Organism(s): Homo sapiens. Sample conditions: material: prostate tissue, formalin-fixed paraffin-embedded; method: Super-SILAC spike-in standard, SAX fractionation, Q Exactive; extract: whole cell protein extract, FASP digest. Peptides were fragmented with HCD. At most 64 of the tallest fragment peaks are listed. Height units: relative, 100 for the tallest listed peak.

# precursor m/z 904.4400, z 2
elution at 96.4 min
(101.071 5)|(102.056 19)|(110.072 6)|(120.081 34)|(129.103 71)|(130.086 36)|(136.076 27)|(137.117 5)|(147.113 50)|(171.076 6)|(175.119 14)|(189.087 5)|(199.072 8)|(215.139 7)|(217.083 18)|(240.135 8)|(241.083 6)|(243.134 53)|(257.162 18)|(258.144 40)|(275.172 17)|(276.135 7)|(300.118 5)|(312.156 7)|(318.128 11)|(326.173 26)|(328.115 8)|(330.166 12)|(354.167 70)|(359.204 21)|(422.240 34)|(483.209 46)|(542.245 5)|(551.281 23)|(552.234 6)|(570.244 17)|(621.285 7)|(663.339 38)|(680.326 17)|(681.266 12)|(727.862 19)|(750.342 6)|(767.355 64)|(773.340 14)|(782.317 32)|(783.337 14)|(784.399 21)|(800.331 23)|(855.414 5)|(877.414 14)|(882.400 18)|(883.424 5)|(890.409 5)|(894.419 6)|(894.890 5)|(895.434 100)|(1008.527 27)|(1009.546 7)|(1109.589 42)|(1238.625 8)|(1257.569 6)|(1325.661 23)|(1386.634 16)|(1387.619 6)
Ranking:
  (pyro)-QELESETLKSEEFQK	99%
Matched intensity: 85%; Protein: Prostatic acid phosphatase (ACP3, P15309); Protein positions: 165-179; Organism: Homo sapiens; Measured neutral mass: 1806.865 Da; Order taken from the database: Q1-E2, L8-K9
Peak annotations: 895.434 [precursor-H2O++], 129.103 [y_1-H2O], 354.167 [b_3], 767.355 [y_6], 243.134 [int EL], 147.113 [y_1], 483.209 [b_4], 1109.589 [y_9], 258.144 [y_2-NH3], 663.339 [y_11++], 130.086 [y_1-NH3], 120.081 [imm F], 422.240 [y_3], 782.317 [b_7-H2O], 1008.527 [y_8], 326.173 [a_3], 1325.661 [y_11], 551.281 [y_4], 800.331 [b_7], 784.399 [y_13++], 727.862 [y_12++], 102.056 [imm E], 217.083 [int ES], 257.162 [y_2-H2O], 275.172 [y_2], 680.326 [y_5], 570.244 [b_5], 1386.634 [b_12], 330.166 [int LES], 681.266 [b_6-H2O], 318.128 [int SET], 1238.625 [y_10], 199.072 [int ES-H2O], 215.139 [int TL], 312.156 [int LES-H2O], 276.135 [int FQ], 1257.569 [b_11], 750.342 [y_6-NH3], 552.234 [b_5-H2O], 241.083 [b_2], 189.087 [int ES-CO], 542.245 [a_5], 101.071 [imm Q], 300.118 [int SET-H2O]